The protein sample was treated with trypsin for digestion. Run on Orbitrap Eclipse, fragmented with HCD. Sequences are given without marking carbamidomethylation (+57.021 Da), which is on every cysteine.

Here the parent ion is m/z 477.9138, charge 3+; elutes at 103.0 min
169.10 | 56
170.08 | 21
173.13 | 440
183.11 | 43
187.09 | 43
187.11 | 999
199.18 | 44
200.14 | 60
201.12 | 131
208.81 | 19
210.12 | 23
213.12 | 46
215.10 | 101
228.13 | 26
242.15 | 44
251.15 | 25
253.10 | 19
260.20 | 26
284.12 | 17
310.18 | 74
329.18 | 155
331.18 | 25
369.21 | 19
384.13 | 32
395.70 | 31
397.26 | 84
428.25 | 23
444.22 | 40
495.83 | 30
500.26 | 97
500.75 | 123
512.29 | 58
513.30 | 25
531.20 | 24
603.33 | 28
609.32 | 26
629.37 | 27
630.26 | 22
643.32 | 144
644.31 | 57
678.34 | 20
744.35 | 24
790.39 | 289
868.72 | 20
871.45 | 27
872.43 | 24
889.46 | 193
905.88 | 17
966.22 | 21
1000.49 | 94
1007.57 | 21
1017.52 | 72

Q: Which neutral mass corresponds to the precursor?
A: Take the m/z, subtract 1.00728, multiply what remains by 3, and you get 1430.720 Da.

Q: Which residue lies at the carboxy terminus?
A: The residue is lysine (K).

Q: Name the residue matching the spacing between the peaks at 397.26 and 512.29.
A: The gap comes to 115.03. The residue that fits is aspartate (D), residue mass 115.03.

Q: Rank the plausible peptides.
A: DVSLQVFMDHLK
Estimated confidence: high, 99%

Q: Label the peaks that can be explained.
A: int SL-CO = 173.13; int SL-H2O = 183.11; a2 = 187.11; int QV-CO = 200.14; int SL = 201.12; b2 = 215.10; int QV = 228.13; int LQ = 242.15; int HL = 251.15; int DH = 253.10; y2 = 260.20; b3-H2O = 284.12; int SLQ = 329.18; int MDH = 384.13; y6²⁺ = 395.70; y3 = 397.26; int VSLQ = 428.25; y8-H2O²⁺ = 500.26; y8-NH3²⁺ = 500.75; y4 = 512.29; int FMDH = 531.20; y10²⁺ = 609.32; y5 = 643.32; y6 = 790.39; y7-H2O = 871.45; y7-NH3 = 872.43; y7 = 889.46; y8-NH3 = 1000.49; y8 = 1017.52

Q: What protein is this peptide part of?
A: Protein transport protein SEC23 (Sec23b, A0A3L7HE66), residues 748 to 759 (shared; other genes: 2).

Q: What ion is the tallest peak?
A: The peak at m/z 187.11 belongs to a2, i.e. the first 2 residues (DV), charge 1+, minus CO.

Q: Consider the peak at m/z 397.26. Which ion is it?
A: m/z 397.26 is labelled y3, which refers to the last 3 residues (HLK), charge 1+.

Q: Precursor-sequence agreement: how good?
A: The calculated value is m/z 477.9149, and the resulting error is -2.2 ppm.